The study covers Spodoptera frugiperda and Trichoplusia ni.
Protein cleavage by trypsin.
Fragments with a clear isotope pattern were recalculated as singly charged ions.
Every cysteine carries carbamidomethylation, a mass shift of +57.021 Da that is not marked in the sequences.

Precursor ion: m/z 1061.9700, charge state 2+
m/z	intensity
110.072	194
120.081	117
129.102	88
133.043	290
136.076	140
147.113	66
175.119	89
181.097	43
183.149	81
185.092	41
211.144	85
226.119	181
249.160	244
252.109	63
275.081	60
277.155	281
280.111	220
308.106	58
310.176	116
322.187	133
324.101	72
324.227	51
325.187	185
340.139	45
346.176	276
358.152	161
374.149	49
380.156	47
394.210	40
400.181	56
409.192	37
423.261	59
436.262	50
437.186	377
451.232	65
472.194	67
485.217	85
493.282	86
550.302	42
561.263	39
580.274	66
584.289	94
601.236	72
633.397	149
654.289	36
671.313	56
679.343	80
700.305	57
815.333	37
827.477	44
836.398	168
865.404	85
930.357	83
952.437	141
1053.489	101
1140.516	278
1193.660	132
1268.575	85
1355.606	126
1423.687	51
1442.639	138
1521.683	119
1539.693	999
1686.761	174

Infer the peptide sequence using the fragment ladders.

Since the precursor at m/z 1061.9700 has charge 2+, its neutral mass is 2121.925 Da.

y series | from C-terminus | start H2O + H+ (19.018):
y1 175.119: +156.101 = R
y2 322.187: +147.068 = F
y3 451.232: +129.045 = E
y4 580.274: +129.042 = E
y5 679.343: +99.069 = V
y 865.404: +186.061 = a gap (could be W, or A + D, or E + G, in either order)
y 952.437: +87.033 = S
y 1053.489: +101.052 = T
y 1140.516: +87.027 = S
y 1268.575: +128.059 = Q
y 1355.606: +87.031 = S
y 1442.639: +87.033 = S
y 1539.693: +97.054 = P
y 1686.761: +147.068 = F
Remainder from the last y ion to MH+: 436.17 = an unresolved gap

The b series goes from the N-terminus, and its starting value is a proton (1.007):
b2 277.155: +276.148 = a gap (could be L/I + Y, in either order)
b3 437.186: +160.031 = C(+57.02)

These singly charged ions give only part of the sequence: {276.148}CFPSSQSTS{186.061}VEEFR.

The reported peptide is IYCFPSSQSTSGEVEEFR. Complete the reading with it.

276.148 = IY (calculated 276.147)
186.061 = GE (calculated 186.064)
Whole peptide: calculated 2121.931 Da, measured 2121.925.

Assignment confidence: 0.99
Peak annotations: 1539.693 = y14 | 437.186 = b3 | 133.043 = imm(C(cam)) | 277.155 = b2 | 1140.516 = y10 | 249.160 = a2 | 280.111 = int. CF-CO | 1686.761 = y15 | 952.437 = y8 | 136.076 = imm(Y) | 1442.639 = y13 | 322.187 = y2 | 1355.606 = y12 | 1521.683 = y14-H2O | 120.081 = imm(F) | 1053.489 = y9 | 175.119 = y1 | 865.404 = y7 | 1268.575 = y11 | 679.343 = y5 | 324.101 = int. YC | 580.274 = y4 | 451.232 = y3 | 308.106 = int. CF | 400.181 = int. PSSQ | 185.092 = int. PS | 409.192 = a3